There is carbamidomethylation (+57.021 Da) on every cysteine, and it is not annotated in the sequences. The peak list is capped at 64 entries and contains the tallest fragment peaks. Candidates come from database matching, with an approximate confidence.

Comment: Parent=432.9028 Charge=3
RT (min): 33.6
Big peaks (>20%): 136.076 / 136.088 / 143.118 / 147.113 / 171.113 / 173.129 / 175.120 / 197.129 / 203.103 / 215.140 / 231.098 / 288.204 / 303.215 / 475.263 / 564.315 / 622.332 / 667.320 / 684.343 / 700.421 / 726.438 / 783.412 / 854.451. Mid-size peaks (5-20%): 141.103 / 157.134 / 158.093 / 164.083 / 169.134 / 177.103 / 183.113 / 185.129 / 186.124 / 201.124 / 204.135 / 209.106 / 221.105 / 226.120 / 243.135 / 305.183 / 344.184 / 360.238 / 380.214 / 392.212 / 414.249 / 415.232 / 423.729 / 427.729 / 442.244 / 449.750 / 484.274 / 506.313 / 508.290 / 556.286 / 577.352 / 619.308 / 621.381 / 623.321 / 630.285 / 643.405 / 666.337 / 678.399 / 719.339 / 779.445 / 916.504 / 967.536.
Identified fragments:
m/z 147.113: y1+ +K
m/z 204.135: y2+ +G
m/z 305.183: y3+ +T
m/z 442.244: y4+ +H
m/z 556.286: y5+ +N
m/z 684.343: y6+ +Q
m/z 783.412: y7+ +V
m/z 392.212: y7++
m/z 854.451: y8+ +A
m/z 427.729: y8++
m/z 967.536: y9+ +L
m/z 484.274: y9++
m/z 201.124: b2+ +VT
m/z 186.124: y2-H2O+
m/z 666.337: y6-H2O+
m/z 667.320: y6-NH3+
m/z 475.263: y9-H2O++
m/z 183.113: b2-H2O+
m/z 173.129: a2+
m/z 344.184: internal TEL
Ranking:
  VTELAVQNHTGK 99%
PTMs: none
Elemental formula: C55H93N17O19
Matched intensity: 30%
Cleavages seen: 10 of 11
Stretches of unproven order: V1-T2

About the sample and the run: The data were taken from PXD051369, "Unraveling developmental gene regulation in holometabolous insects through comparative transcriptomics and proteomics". The sample analysed here came from Bombyx mori. Sample details: material: whole animal; time: pupa, day 3 post-pupation; stage: pupa. Proteolysis: trypsin. The instrument was Orbitrap Exploris 480, and the fragmentation method was HCD.